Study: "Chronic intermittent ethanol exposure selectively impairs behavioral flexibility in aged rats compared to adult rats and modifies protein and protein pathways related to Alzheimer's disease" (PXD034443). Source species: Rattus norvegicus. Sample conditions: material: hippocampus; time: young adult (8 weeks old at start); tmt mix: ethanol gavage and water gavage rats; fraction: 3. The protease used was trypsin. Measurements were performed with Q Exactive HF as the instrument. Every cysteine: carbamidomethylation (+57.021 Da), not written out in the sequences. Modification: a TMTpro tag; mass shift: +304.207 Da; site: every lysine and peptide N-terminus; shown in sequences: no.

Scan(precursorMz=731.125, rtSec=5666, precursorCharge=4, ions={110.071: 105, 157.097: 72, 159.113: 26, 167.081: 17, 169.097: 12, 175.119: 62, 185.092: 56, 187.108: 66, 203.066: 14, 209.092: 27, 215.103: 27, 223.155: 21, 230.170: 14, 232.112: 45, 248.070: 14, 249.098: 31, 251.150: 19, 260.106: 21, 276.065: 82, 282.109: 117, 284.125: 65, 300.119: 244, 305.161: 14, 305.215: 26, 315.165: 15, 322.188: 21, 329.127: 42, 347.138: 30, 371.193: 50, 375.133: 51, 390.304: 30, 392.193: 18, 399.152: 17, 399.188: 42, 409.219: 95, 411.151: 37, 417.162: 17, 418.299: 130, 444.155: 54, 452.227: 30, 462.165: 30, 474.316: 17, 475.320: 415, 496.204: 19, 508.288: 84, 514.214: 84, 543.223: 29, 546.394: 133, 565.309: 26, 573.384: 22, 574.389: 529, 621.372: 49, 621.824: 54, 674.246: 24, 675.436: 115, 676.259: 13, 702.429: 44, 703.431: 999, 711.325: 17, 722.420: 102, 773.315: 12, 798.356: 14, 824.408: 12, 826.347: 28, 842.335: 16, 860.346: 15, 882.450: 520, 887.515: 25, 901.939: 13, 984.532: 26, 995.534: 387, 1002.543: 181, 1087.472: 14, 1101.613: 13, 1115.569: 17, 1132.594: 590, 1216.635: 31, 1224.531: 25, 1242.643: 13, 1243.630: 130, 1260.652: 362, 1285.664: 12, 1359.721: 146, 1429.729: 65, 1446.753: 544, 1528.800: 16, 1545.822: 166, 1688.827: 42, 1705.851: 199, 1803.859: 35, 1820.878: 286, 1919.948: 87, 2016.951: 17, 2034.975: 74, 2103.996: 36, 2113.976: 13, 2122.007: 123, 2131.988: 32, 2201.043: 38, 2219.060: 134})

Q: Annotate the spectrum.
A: [(175.119, "y1"), (322.188, "y2"), (409.219, "y3"), (508.288, "y4"), (621.372, "y5"), (722.420, "y6"), (882.450, "y7"), (995.534, "y8"), (1132.594, "y9"), (1260.652, "y10"), (1359.721, "y11"), (1446.753, "y12"), (1545.822, "y13"), (1705.851, "y14"), (1820.878, "y15"), (1919.948, "y16"), (2034.975, "y17"), (2122.007, "y18"), (2219.060, "y19"), (418.299, "b1"), (475.320, "b2"), (574.389, "b3"), (703.431, "b4"), (887.515, "b6"), (1002.543, "b7"), (1101.613, "b8"), (1216.635, "b9"), (305.161, "y2-17"), (392.193, "y3-17"), (1115.569, "y9-17"), (1242.643, "y10-18"), (1243.630, "y10-17"), (621.824, "y10-18(2+)"), (1429.729, "y12-17"), (1528.800, "y13-17"), (1688.827, "y14-17"), (1803.859, "y15-17"), (901.939, "y15-18(2+)"), (2016.951, "y17-18"), (2103.996, "y18-18"), (2201.043, "y19-18"), (984.532, "b7-18"), (390.304, "a1"), (546.394, "a3"), (675.436, "a4"), (157.097, "int. GV"), (159.113, "int. VS-28"), (167.081, "int. PS-18"), (169.097, "int. VS-18"), (185.092, "int. PS"), (187.108, "int. VS"), (203.066, "int. SD"), (215.103, "int. DV"), (223.155, "int. HI-28"), (232.112, "int. CV-28"), (248.070, "int. DC-28"), (251.150, "int. HI"), (260.106, "int. CV"), (276.065, "int. DC"), (282.109, "int. PSD-18"), (300.119, "int. PSD"), (315.165, "int. SVQ"), (329.127, "int. CVS-18"), (347.138, "int. CVS"), (375.133, "int. VDC"), (399.188, "int. PSDV"), (417.162, "int. SDVD"), (452.227, "int. SVQH"), (462.165, "int. DCVS"), (514.214, "int. PSDVD"), (674.246, "int. PSDVDC"), (110.071, "immonium H"), (305.215, "tag ion")]

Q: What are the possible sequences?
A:
1. LGVEPSDVDCVSVQHICTIVSFR - confident

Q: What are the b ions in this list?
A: b1, b2, b3, b4, b6, b7, b8 and b9.